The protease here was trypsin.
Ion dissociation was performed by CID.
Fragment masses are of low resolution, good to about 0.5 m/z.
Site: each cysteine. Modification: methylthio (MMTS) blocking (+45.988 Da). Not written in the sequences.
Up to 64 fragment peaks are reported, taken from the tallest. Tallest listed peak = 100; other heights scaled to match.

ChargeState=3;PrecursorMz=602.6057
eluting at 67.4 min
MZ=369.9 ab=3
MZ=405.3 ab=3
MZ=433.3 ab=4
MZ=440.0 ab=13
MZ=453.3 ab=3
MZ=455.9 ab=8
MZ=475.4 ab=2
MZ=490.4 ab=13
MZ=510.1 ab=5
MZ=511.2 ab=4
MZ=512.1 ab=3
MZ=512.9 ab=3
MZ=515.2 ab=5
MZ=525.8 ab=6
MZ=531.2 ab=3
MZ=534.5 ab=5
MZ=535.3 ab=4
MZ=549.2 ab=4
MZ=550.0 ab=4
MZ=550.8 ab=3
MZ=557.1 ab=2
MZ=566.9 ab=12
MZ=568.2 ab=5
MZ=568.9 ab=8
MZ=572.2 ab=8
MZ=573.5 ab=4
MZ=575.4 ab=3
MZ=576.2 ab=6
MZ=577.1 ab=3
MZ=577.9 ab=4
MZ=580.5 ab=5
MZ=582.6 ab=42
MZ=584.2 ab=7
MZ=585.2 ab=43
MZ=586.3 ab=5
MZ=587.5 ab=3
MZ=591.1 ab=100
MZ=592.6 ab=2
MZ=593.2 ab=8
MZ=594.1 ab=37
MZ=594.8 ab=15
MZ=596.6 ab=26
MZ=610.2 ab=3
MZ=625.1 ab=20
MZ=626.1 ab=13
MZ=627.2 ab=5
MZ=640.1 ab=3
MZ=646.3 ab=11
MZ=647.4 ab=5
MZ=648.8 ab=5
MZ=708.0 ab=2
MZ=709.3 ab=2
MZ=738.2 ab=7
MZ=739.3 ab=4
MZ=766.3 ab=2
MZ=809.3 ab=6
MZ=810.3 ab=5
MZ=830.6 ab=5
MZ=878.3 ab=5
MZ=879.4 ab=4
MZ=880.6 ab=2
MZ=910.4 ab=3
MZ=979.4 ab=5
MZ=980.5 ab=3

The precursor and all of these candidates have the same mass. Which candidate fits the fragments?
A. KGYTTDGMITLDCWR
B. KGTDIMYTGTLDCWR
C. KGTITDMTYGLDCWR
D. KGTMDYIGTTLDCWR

Best fit: B

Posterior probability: 0.98
Annotated peaks: y7-H2O++ or y7-NH3++ at 440.0 | y8-H2O++ at 490.4 | y3 at 510.1 | b5 at 515.2 | b11-H2O++ at 582.6 | b11++ at 591.1 | p-H2O+++ at 596.6 | y4 at 625.1 | b6 or y10++ at 646.3 | y5 at 738.2 | y5 13C at 739.3 | b7 at 809.3 | b8 at 910.4